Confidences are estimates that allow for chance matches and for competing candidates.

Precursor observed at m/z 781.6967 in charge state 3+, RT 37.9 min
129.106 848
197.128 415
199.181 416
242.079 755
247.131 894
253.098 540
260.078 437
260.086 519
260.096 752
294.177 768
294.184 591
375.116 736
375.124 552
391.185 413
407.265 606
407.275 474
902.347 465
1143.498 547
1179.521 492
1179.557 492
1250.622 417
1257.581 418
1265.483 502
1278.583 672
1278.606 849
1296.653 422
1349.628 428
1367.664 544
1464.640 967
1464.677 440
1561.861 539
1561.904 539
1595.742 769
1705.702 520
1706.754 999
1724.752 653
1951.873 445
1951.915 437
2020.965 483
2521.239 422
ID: EPIIQNFCHDVADNQIDSGDL (90%)
Chemical formula: C99H151N27O37S
Mass error: +8.4 ppm
Share of listed intensity explained: 37%
Bonds covered: 5 of 20
Protein: Golgi apparatus protein 1 (GLG1, Q92896)
Location: 697-717
Organism: Homo sapiens
Stretches of unproven order: E1-V11, D13-Q15, I16-D17, S18-G19, D20-L21
Fragment annotation:
y2: 247.131
y4: 391.185
b11: 1296.653
b12: 1367.664
b15: 1724.752
b10-18: 1179.521
b11-18: 1278.583
b12-18: 1349.628
b13-18: 1464.640
b15-18: 1706.754
internal-DSG-18: 242.079
internal-DSG: 260.086
internal-DSGD: 375.116

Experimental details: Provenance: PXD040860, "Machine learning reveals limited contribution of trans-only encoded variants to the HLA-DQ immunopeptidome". The biological source of the sample is Homo sapiens. Recorded for this sample: run type: fraction series; strain: IHW09063; material: HLA-homozygous B lymphoblastoid cells; medium: RPMI with 15% fetal bovine serum and sodium pyruvate; extract: HLA-DQ-bound peptides (SPVL3 antibody affinity eluate); fraction: RP-HPLC fraction 25. The analysis was done without digesting the sample with a protease. Recorded on TripleTOF 5600.